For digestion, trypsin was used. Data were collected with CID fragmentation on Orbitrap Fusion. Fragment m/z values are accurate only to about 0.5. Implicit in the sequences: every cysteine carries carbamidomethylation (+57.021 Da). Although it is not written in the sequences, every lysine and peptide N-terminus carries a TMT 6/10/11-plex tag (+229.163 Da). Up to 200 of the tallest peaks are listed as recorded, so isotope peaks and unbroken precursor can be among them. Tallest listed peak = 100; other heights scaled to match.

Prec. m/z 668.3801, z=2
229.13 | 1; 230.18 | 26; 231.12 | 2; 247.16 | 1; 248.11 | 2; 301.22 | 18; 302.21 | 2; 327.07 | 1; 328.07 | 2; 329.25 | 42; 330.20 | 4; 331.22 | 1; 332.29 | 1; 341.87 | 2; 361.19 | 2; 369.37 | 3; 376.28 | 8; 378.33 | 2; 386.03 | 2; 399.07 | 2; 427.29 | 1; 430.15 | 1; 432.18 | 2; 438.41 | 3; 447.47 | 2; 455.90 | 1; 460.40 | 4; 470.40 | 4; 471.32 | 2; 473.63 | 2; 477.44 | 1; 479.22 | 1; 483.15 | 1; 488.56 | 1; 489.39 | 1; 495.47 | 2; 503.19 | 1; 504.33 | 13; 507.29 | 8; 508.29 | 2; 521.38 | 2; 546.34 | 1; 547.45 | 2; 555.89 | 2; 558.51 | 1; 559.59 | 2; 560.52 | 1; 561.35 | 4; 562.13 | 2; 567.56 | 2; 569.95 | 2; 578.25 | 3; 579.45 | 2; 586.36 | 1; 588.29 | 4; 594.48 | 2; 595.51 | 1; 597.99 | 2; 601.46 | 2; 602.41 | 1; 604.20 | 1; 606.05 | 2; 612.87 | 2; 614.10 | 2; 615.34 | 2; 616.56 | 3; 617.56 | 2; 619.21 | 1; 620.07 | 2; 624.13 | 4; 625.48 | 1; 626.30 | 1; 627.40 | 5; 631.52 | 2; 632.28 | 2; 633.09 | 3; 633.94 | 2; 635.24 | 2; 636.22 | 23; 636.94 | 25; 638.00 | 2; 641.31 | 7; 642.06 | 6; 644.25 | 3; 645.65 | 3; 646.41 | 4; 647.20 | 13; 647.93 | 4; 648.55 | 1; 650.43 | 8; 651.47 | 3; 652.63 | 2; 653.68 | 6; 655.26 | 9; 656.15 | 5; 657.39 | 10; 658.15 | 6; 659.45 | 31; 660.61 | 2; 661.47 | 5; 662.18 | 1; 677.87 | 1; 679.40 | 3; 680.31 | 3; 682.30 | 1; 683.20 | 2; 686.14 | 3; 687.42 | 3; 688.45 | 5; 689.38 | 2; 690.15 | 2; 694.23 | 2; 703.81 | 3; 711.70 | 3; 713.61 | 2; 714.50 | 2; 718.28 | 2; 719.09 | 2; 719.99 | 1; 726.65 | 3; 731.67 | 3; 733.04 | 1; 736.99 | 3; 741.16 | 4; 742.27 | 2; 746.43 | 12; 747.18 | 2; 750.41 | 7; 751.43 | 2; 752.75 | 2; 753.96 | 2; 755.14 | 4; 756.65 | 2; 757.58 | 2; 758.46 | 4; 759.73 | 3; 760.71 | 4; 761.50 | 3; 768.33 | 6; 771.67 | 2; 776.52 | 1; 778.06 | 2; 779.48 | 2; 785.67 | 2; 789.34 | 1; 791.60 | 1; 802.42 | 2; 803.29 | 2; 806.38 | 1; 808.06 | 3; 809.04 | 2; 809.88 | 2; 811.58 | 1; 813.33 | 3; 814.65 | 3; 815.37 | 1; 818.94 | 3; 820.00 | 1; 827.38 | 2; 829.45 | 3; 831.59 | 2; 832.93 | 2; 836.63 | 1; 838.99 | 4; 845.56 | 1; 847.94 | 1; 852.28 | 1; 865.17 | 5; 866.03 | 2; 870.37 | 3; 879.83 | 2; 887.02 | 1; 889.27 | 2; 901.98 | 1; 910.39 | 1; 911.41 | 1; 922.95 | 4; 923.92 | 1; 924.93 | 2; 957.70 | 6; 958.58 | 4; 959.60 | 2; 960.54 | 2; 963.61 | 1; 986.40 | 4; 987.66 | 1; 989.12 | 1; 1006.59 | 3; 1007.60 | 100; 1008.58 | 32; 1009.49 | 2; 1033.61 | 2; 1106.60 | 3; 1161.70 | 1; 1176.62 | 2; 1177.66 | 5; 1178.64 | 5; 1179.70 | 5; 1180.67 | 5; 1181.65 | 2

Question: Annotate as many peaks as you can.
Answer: 376.28 is y(1); 507.29 is y(2); 679.40 is y(4); 750.41 is y(5); 1007.60 is y(7); 504.33 is y(7)++; 329.25 is b(1); 657.39 is b(4); 758.46 is b(5); 829.45 is b(6); 960.54 is b(7); 561.35 is y(3)-NH3; 301.22 is a(1); 659.45 is p-H2O++; 508.29 is y(2) 13C; 751.43 is y(5) 13C; 1008.58 is y(7) 13C

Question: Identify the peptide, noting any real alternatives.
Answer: VPCATAMK - 0.99

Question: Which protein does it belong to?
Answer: RNA polymerase II-associated protein 1 (RPAP1, Q9BWH6), residues 616 to 623.